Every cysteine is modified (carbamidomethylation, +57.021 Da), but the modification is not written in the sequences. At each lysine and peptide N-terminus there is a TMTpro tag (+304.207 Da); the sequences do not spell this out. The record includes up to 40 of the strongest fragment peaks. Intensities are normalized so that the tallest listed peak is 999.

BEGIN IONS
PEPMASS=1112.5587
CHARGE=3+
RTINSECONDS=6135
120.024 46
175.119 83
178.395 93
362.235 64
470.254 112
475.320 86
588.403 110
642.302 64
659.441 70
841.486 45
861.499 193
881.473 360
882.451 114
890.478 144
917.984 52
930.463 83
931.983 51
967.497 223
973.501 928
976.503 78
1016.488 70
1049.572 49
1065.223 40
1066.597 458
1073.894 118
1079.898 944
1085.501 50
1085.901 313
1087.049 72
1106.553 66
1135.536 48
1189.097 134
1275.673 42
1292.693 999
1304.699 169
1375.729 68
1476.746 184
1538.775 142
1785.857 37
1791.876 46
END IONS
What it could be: {"GLLASDLNTDGDMRVT(+79.97)PEPGAGPTQGLLR": 0.90}
Chemical formula: C132[13C]7H233N38[15N]2O50PS
Calculated mass: 3334.6553 Da
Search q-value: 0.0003
Protein match: Transcriptional repressor p66-alpha (GATAD2A, Q86YP4)
Protein positions: 34-62
Protein's organism: Homo sapiens
Residues the ladder does not order: S5-D6, L7-D10, G11-D12, M13-R14, P17-E18, P19-A21, G22-L28
Explained peaks:
175.12,y_1
362.24,b_1
475.32,b_2
588.40,b_3
659.44,b_4
841.49,y_8
861.50,b_6
881.47,y_17-H3PO4 2+
882.45,b_14 2+
930.46,y_17 2+
931.98,b_15 2+
967.50,y_19-H3PO4 2+
973.50,b_16-H3PO4 2+
1016.49,y_19 2+
1049.57,y_11-NH3
1066.60,y_11
1079.90,precursor-H3PO4 3+
1106.55,precursor-H2O 3+
1135.54,b_18 2+
1189.10,y_23-H3PO4 2+
1275.67,y_13-NH3
1292.69,y_13
1304.70,b_10
1375.73,y_14-H3PO4
1476.75,b_12

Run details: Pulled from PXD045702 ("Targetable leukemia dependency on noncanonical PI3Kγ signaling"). The sample derives from Homo sapiens. Recorded for this sample: extract: phosphopeptide enrichment (Fe-NTA). Enzyme: trypsin. The measurements used Orbitrap Fusion Lumos as the mass spectrometer and HCD for fragmentation.